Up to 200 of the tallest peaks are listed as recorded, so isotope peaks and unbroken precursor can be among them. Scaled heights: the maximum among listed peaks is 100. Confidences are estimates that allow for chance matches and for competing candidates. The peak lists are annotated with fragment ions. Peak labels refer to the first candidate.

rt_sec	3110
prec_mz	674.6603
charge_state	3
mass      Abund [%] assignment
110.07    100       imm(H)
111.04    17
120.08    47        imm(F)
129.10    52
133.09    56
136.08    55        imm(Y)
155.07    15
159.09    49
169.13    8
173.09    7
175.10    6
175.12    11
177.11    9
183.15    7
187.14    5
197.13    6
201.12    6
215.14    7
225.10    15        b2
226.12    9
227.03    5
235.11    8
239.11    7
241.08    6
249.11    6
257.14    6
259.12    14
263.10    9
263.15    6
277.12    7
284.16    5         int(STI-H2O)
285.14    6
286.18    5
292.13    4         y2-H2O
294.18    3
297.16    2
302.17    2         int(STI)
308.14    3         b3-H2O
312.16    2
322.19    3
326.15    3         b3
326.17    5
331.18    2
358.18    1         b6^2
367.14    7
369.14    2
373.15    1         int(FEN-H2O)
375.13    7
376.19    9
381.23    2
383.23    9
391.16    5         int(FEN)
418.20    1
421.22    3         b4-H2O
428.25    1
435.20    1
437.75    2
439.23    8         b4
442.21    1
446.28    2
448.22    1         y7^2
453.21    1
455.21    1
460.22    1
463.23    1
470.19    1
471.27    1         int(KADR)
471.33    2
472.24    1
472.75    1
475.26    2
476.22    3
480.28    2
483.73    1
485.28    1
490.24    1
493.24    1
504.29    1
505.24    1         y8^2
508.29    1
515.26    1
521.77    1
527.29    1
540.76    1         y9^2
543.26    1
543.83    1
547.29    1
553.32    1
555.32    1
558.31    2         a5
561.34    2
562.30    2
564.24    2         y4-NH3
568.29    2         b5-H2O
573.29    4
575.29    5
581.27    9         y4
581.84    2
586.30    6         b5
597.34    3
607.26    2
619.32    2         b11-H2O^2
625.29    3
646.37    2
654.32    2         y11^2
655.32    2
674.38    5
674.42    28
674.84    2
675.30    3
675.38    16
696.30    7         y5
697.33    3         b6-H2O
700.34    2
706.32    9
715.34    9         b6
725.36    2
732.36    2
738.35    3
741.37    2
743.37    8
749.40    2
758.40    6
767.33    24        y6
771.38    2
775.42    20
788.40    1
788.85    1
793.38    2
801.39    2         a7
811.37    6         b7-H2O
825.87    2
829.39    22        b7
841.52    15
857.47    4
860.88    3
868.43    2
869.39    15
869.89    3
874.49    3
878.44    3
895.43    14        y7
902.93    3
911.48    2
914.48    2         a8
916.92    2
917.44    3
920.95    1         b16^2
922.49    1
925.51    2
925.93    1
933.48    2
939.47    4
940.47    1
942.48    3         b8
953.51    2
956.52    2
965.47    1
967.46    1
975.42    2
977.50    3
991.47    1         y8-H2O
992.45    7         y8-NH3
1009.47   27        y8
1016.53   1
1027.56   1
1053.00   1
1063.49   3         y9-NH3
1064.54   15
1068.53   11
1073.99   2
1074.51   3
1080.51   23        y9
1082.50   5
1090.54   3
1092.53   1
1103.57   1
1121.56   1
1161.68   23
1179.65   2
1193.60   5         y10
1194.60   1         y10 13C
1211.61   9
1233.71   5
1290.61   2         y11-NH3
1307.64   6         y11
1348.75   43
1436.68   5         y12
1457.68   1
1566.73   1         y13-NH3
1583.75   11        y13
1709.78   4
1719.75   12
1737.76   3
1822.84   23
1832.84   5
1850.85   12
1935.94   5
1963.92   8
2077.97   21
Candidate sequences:
#1 HSTIFENLANKADRDQY 0.99
Modified residues: none; Intensity explained: 34%; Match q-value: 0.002; Protein match: Serotransferrin (TF, P02787); Location: 226-242; Organism: Homo sapiens; Measured neutral mass: 2020.959 Da; Order not fixed by the main ion series: H1-S2, R14-Q16

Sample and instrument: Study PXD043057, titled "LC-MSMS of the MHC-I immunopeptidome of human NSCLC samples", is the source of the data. Taxonomy: Homo sapiens. Sample conditions: material: lung tumor tissue; clinical group: non-small cell lung carcinoma; extract: MHC class I immunoprecipitation (W6/32), eluted peptides. Protease digestion: not performed. For these measurements the instrument was orbitrap.